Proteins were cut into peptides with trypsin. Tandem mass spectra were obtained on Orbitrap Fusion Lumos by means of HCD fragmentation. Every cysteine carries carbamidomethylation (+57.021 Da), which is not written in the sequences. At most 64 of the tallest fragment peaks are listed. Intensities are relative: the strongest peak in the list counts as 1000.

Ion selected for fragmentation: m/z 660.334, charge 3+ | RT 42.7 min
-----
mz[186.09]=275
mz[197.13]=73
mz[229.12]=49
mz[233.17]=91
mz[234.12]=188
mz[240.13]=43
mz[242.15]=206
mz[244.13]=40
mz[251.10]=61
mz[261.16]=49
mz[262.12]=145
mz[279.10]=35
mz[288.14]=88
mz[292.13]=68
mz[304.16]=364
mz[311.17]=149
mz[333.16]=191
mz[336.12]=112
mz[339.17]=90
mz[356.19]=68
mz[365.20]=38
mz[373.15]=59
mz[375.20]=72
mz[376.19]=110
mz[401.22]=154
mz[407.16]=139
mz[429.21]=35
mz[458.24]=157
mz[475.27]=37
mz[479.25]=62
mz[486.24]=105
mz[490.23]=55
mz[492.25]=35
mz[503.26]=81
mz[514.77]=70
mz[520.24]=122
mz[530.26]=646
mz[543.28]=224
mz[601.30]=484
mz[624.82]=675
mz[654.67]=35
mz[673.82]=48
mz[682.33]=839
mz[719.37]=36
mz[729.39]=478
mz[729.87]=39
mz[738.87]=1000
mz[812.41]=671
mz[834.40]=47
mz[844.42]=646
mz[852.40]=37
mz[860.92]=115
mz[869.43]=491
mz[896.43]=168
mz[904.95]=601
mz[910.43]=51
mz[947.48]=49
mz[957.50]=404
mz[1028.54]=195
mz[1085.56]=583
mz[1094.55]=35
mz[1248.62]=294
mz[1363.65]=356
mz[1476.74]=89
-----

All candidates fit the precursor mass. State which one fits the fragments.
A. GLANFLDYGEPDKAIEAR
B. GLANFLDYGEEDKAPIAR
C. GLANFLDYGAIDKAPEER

Answer: C (GLANFLDYGAIDKAPEER). b and y ion matches: 17 for A, 16 for B and 24 for C.

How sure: almost certain, 99%
Peak annotations: 186.09: int AN, 229.12: int LD, 233.17: int FL-CO, 234.12: int NF-CO, 242.15: b3, 244.13: int DK, 251.10: int DY-CO, 261.16: int FL, 262.12: int NF, 279.10: int DY, 292.13: int YGA, 304.16: y2, 333.16: int ANF, 336.12: int DYG, 339.17: b4-NH3, 356.19: b4, 365.20: y6++, 375.20: int NFL, 376.19: int FLD, 407.16: int DYGA, 475.27: a5, 479.25: y8++, 486.24: b5-NH3, 490.23: int NFLD, 503.26: b5, 514.77: y9++, 530.26: y4, 543.28: y10++, 601.30: y5, 624.82: y11++, 654.67: precursor-NH3+++, 673.82: y12-NH3++, 682.33: y12++, 729.39: y6, 729.87: y13-H2O++, 738.87: y13++, 812.41: y14++, 844.42: y7, 860.92: y15-NH3++, 869.43: y15++, 896.43: y16-NH3++, 904.95: y16++, 957.50: y8, 1028.54: y9, 1085.56: y10, 1248.62: y11, 1363.65: y12, 1476.74: y13